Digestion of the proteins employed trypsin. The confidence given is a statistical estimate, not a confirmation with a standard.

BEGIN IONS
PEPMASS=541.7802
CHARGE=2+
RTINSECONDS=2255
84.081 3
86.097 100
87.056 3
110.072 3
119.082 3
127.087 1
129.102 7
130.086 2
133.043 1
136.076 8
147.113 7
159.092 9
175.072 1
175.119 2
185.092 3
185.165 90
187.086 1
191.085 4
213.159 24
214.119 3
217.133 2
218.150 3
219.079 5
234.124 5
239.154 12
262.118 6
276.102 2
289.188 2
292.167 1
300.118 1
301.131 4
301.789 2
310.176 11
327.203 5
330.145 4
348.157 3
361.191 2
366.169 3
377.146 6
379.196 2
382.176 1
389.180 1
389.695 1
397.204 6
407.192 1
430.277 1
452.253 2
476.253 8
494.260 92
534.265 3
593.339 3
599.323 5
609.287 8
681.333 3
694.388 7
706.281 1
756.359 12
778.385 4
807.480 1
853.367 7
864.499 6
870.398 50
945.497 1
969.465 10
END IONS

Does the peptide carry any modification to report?
No modification to report.

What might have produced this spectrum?
IVNFDPSYK (high)

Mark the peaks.
84.081 (Imm-K-NH3), 86.097 (Imm-L/I), 87.056 (Imm-N), 129.102 (y(1)-H2O), 130.086 (y(1)-NH3), 136.076 (Imm-Y), 147.113 (y(1)), 185.092 (internal PS), 185.165 (a(2)), 213.159 (b(2)), 214.119 (internal VN), 234.124 (internal NF-CO), 262.118 (internal NF), 292.167 (y(2)-H2O), 300.118 (internal DPS), 310.176 (y(2)), 327.203 (b(3)), 330.145 (internal PSY-H2O), 348.157 (internal PSY), 377.146 (internal NFD), 379.196 (y(3)-H2O), 397.204 (y(3)), 476.253 (y(4)-H2O), 494.260 (y(4)), 609.287 (y(5)), 756.359 (y(6)), 853.367 (y(7)-NH3), 870.398 (y(7)), 969.465 (y(8))
Probable second peptide in the scan: M[+15.9949]AGITYGVVR/2 at m/z 541.79, with 175.119 (y(1)), 219.079 (b(2)), 276.102 (b(3)), 430.277 (y(4)), 593.339 (y(5)), 694.388 (y(6))